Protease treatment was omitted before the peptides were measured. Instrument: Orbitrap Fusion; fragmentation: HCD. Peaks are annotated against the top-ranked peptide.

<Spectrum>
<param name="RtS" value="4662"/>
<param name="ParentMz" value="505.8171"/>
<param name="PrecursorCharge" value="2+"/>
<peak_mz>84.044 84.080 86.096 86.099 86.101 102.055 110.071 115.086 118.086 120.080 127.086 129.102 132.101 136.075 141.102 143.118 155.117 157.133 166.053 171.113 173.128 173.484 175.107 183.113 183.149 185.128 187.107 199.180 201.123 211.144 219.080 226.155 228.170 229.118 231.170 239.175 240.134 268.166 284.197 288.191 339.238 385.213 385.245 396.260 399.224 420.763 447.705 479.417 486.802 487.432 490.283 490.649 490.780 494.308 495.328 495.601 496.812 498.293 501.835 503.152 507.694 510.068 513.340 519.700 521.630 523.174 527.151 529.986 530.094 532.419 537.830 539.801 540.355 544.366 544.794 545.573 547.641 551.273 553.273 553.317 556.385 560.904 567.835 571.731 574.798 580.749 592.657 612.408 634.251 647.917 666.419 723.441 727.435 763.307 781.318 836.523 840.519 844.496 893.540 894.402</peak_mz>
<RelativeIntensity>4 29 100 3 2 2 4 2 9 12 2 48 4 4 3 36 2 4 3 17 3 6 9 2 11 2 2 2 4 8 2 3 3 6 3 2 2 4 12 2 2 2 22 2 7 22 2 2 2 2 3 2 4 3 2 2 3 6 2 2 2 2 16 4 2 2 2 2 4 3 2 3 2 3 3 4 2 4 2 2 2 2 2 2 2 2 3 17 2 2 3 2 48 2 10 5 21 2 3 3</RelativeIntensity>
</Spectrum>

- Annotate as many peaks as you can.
  y(1) +V at 118.086; y(2) +G at 175.107; y(3) +L at 288.191; y(4) +P at 385.245; y(5) +K at 513.340; y(6) +V at 612.408; y(7) +D at 727.435; y(8) +I at 840.519; y(8)^2 at 420.763; b(2) +GL at 171.113; b(3) +I at 284.197; b(4) +D at 399.224; b(5) +V at 498.293; b(7) +KP at 723.441; b(8) +L at 836.523; b(9) +G at 893.540; a(2) at 143.118; prec-18^2 at 496.812; int. PL-28 at 183.149; int. ID-28 at 201.123; int. PL at 211.144; int. KP at 226.155; int. VK at 228.170; int. ID at 229.118; int. PLG at 268.166; int. KPL at 339.238; int. KPLG at 396.260; imm. K-17 at 84.080; imm. L/I at 86.096

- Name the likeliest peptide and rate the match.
  GLIDVKPLGV [0.99]